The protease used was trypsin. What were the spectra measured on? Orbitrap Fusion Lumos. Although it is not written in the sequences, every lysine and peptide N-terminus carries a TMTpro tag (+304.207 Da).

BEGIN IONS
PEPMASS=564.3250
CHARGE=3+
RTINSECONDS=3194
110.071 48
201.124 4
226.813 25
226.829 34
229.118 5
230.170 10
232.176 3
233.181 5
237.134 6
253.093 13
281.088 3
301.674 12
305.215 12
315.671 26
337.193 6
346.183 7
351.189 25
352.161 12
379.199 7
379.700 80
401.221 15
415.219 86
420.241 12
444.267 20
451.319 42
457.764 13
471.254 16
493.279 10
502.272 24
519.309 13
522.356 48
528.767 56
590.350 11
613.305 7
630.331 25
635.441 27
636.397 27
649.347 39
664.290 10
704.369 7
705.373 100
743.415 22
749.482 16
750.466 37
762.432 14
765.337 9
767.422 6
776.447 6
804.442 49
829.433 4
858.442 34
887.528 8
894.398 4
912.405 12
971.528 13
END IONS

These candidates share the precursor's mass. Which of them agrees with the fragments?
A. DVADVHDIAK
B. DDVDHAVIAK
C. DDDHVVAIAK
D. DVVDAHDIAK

Answer A: DVADVHDIAK. Per candidate, the matched b and y ions number 13 for A, 5 for B, 5 for C and 11 for D.

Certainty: almost certain, 99%
Fragment assignments: 110.071 (immonium H) | 201.124 (int. DI-CO) | 229.118 (int. DI) | 237.134 (int. VH) | 253.093 (int. HD) | 305.215 (intact tag) | 352.161 (int. DVH) | 420.241 (b(1)) | 444.267 (y(5)²⁺) | 451.319 (y(1)) | 471.254 (b(6)²⁺) | 519.309 (b(2)) | 522.356 (y(2)) | 528.767 (b(7)²⁺) | 590.350 (b(3)) | 635.441 (y(3)) | 705.373 (b(4)) | 750.466 (y(4)) | 776.447 (a(5)) | 804.442 (b(5)) | 887.528 (y(5))